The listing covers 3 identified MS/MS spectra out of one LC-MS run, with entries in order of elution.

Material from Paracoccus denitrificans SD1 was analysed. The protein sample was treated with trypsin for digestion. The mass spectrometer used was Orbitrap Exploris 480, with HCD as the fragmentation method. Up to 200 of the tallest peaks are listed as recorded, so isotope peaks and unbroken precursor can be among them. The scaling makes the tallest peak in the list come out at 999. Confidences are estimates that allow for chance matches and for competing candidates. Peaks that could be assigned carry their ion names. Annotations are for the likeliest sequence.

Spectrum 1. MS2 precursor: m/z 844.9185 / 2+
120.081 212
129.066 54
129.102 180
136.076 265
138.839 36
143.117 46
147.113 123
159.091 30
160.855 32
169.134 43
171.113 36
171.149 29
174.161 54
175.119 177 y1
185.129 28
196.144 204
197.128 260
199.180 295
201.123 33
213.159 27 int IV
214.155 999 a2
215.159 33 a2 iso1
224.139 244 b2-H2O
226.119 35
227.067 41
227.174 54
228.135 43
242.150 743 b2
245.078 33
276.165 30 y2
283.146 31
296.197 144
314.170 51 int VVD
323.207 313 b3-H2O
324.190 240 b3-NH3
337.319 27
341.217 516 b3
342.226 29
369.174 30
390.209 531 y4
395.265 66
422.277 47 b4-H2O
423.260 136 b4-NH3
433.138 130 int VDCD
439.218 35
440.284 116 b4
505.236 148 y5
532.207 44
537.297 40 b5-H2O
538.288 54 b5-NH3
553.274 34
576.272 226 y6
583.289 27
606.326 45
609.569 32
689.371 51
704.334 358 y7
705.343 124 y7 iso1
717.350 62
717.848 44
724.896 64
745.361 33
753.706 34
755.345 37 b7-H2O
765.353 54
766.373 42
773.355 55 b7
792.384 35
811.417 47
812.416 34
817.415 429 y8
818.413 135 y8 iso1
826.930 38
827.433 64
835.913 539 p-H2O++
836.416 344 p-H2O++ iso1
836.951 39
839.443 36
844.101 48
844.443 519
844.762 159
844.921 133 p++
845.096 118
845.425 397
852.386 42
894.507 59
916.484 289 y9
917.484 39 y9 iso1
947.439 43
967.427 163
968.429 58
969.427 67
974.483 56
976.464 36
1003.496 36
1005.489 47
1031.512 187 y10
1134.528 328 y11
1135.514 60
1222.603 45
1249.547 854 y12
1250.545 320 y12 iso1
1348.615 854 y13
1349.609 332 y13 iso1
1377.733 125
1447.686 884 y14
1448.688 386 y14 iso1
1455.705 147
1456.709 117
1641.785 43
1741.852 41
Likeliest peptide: QIVVDCDVIQADGGTR (confidence 0.90)
Protein match: Ribonuclease PH (rph, A1AXY3)
Protein's organism: Paracoccus denitrificans

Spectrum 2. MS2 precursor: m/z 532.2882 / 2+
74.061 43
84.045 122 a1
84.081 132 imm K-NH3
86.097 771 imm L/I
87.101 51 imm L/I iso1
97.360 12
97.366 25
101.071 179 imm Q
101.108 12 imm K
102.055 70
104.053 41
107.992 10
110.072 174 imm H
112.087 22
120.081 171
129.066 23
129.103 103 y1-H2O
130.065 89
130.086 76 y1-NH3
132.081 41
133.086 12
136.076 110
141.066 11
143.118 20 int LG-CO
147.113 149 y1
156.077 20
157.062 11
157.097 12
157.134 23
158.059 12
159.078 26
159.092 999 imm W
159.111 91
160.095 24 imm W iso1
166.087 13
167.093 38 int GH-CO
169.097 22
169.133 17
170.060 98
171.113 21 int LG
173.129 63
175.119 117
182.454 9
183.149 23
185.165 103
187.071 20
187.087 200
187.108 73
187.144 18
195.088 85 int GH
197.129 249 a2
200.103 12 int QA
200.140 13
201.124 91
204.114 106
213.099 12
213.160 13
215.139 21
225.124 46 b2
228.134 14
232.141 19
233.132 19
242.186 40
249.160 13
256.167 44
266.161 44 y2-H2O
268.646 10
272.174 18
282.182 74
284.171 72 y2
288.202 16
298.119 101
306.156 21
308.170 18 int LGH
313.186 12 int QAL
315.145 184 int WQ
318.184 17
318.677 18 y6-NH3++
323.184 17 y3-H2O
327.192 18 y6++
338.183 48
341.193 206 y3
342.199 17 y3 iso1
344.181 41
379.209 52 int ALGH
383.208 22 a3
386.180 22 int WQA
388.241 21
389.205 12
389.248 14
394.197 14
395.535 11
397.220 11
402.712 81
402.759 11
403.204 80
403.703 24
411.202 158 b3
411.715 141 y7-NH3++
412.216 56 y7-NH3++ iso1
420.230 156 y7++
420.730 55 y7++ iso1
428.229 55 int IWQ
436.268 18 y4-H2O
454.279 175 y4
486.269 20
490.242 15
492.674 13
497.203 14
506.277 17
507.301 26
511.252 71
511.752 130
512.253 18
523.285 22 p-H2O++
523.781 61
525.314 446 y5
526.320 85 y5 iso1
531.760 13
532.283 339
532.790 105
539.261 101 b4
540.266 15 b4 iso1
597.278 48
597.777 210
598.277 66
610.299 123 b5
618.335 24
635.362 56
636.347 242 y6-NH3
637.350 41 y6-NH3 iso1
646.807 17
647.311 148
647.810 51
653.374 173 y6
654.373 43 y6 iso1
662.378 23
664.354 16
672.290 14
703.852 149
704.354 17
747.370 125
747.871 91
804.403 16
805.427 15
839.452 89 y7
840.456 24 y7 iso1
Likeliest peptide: (pyro)-QIWQALGHK (confidence 0.99)
Elemental formula: C50H74N14O12
Protein match: UDP-N-acetylmuramoyl-L-alanyl-D-glutamate--2,6-diaminopimelate ligase (murE, A1AZK4)
Protein's organism: Paracoccus denitrificans

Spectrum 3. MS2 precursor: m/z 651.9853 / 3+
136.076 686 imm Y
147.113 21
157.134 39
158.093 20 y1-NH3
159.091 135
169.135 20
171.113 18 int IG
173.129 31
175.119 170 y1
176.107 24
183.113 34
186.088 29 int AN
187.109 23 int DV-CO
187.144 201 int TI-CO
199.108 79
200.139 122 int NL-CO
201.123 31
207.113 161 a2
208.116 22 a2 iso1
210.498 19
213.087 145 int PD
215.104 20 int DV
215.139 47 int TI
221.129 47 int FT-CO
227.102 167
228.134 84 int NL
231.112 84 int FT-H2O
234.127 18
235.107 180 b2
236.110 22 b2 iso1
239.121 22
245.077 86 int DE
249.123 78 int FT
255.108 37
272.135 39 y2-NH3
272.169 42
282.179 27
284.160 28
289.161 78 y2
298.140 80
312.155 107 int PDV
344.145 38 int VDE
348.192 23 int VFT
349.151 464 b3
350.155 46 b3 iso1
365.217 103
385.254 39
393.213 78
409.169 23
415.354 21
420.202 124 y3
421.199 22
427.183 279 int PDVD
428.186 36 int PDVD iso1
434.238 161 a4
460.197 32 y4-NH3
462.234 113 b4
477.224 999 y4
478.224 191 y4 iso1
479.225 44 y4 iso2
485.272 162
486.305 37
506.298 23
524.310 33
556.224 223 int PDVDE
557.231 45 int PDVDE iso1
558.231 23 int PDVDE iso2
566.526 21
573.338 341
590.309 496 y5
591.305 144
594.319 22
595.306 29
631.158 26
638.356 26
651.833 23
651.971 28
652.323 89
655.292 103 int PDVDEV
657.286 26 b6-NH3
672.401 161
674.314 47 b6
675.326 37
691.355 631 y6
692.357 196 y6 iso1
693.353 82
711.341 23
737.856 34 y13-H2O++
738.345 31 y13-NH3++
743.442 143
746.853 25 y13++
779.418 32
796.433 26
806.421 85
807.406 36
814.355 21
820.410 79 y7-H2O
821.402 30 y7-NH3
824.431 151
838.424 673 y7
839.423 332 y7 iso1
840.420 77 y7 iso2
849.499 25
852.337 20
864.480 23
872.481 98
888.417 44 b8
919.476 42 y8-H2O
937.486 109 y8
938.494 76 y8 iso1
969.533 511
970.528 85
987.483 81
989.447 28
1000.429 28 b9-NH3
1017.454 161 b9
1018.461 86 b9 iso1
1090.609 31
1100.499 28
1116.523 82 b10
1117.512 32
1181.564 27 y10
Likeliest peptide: YANLPDVDEVFTIGMNR (confidence 0.99)
Elemental formula: C86H132N22O28S
Protein match: DNA topoisomerase 1 (topA, A1AZS7)
Protein's organism: Paracoccus denitrificans